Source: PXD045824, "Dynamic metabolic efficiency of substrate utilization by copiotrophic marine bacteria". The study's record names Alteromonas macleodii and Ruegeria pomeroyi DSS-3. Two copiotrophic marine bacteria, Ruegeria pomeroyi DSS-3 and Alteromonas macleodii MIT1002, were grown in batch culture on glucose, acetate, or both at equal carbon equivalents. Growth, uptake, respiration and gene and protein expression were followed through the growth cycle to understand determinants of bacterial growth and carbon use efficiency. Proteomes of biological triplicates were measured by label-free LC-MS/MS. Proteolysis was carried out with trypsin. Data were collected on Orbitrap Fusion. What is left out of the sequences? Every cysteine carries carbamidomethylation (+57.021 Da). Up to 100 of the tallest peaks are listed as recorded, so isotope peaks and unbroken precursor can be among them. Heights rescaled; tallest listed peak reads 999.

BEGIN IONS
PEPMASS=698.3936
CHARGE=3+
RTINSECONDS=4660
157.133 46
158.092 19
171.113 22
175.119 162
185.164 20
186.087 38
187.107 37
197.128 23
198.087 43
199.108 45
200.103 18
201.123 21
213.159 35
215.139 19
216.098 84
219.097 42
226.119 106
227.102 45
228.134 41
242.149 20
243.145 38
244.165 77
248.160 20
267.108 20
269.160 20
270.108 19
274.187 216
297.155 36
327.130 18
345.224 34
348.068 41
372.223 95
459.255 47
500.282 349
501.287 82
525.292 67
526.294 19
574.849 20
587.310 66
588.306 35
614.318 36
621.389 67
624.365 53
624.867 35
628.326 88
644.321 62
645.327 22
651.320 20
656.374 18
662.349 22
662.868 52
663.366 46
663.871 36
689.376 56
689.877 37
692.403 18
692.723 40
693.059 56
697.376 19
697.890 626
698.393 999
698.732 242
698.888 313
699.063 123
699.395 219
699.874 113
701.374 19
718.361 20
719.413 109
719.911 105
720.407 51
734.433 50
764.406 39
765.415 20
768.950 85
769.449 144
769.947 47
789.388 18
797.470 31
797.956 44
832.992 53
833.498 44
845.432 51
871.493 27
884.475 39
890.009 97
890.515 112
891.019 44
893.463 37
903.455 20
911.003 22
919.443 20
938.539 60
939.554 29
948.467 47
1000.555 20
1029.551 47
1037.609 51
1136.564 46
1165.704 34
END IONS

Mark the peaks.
[(158.092, "y1-NH3"), (175.119, "y1"), (198.087, "b3-H2O"), (216.098, "b3"), (274.187, "y2"), (297.155, "b4-H2O"), (500.282, "y4"), (501.287, "y4 13C"), (656.374, "b7"), (662.868, "y12^2"), (663.366, "y12^2 13C"), (663.871, "y12^2 13C2"), (692.403, "p-H2O^3"), (692.723, "p-NH3^3"), (693.059, "p-NH3^3 13C"), (719.413, "y13^2"), (719.911, "y13^2 13C"), (720.407, "y13^2 13C2"), (768.950, "y14^2"), (769.449, "b8"), (832.992, "y15^2"), (833.498, "y15^2 13C"), (890.009, "y16^2"), (890.515, "y16^2 13C"), (891.019, "y16^2 13C2")]

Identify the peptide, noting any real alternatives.
AGSVNKVILVGNLGRDPEVR
Confidence: 90%
Could also be: none found

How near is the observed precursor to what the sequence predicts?
The deviation from the calculated m/z of 698.3990 is -7.8 ppm.